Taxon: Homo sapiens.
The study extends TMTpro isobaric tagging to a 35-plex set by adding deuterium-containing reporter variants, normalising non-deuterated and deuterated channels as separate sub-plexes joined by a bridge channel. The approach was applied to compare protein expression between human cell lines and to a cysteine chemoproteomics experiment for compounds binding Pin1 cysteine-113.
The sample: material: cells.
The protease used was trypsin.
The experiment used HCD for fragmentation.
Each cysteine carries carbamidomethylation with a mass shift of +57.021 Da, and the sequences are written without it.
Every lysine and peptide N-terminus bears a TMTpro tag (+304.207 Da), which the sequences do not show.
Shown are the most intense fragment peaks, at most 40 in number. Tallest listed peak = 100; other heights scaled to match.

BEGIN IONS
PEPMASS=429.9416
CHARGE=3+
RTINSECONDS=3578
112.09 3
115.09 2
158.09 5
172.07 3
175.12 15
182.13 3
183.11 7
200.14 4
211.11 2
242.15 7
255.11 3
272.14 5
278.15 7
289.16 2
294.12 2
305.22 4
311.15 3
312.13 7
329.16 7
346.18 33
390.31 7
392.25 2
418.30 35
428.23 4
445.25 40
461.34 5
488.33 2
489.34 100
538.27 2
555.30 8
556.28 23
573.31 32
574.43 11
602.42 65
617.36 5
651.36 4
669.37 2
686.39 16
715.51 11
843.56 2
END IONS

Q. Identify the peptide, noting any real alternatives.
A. LAILQVGNR
Confidence: 0.99
Lower-ranked matches: none in contention

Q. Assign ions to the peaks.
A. 175.12 is y1+ +R, 289.16 is y2+ +N, 346.18 is y3+ +G, 445.25 is y4+ +V, 573.31 is y5+ +Q, 686.39 is y6+ +L, 418.30 is b1+ +L, 489.34 is b2+ +A, 602.42 is b3+ +I, 715.51 is b4+ +L, 843.56 is b5+ +Q, 158.09 is y1-NH3+, 272.14 is y2-NH3+, 329.16 is y3-NH3+, 428.23 is y4-NH3+, 556.28 is y5-NH3+, 669.37 is y6-NH3+, 390.31 is a1+, 461.34 is a2+, 574.43 is a3+, 172.07 is int. GN, 242.15 is int. LQ, 112.09 is immonium R-NH3, 305.22 is tag ion

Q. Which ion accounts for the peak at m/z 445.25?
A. The peak at m/z 445.25 comes from y4+, that is, the last 4 residues (VGNR), charge 1+.